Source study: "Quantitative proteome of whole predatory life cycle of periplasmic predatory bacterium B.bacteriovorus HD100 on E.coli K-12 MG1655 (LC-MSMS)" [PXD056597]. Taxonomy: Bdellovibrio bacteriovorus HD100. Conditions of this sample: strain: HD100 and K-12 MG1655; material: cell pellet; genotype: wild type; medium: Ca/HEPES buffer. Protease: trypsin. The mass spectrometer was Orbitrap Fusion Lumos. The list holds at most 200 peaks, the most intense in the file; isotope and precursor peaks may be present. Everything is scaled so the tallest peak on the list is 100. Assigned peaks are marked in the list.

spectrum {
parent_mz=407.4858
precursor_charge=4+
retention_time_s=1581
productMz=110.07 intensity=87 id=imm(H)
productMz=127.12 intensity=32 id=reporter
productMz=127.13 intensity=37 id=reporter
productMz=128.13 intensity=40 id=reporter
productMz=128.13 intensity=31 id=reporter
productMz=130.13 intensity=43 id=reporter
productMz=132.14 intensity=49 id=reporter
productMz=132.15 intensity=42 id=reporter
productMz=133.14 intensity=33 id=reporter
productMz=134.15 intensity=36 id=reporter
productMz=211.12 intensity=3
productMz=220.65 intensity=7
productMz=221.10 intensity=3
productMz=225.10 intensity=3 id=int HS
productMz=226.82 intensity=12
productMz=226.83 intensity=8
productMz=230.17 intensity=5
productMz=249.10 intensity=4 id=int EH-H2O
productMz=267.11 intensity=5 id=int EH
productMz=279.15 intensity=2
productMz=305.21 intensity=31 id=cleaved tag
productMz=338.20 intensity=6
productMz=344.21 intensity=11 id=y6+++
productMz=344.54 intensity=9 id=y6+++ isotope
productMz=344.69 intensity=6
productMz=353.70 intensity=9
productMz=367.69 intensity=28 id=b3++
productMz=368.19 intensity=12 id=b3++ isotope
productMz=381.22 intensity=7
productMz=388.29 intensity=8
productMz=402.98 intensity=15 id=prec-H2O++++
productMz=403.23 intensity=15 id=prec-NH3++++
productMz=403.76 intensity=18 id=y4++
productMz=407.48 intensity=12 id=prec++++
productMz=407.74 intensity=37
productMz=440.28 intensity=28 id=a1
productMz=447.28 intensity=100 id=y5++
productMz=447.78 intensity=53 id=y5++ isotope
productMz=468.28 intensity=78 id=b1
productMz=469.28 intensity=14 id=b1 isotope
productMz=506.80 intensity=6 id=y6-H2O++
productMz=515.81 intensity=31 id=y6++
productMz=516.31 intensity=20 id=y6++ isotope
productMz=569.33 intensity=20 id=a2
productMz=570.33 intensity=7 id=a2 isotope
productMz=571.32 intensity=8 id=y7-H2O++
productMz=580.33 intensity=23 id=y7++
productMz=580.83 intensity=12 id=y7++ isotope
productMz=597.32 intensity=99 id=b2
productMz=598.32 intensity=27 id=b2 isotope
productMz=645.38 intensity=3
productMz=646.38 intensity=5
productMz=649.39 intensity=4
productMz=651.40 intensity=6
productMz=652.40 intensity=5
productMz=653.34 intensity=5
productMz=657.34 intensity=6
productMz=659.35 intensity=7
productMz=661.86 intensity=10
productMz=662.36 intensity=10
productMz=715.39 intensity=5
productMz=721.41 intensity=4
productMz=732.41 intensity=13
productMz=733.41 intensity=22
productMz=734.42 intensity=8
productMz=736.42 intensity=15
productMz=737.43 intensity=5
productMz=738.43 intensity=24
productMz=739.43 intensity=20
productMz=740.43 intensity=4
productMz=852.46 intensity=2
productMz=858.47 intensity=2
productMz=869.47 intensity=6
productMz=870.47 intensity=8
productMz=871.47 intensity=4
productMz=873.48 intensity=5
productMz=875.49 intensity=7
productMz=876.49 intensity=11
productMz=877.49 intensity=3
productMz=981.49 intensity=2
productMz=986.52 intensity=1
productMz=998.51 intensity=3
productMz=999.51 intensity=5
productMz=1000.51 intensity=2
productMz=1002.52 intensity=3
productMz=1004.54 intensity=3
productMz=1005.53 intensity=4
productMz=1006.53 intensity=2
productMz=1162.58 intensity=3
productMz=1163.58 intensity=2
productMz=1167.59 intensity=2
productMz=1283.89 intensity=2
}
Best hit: (tmtpro)-YEHSAQK(tmtpro)R
P(correct): 85%
Modifications: a TMTpro tag on the N-terminus and a TMTpro tag on K7; Molecular formula: C59[13C]14H117N17[15N]4O20; Error: +0.4 ppm; Backbone bonds with an ion: 4 of 7; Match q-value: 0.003; Source protein: Asparaginase (Bd2485, Q6MKB9); Location: 188-195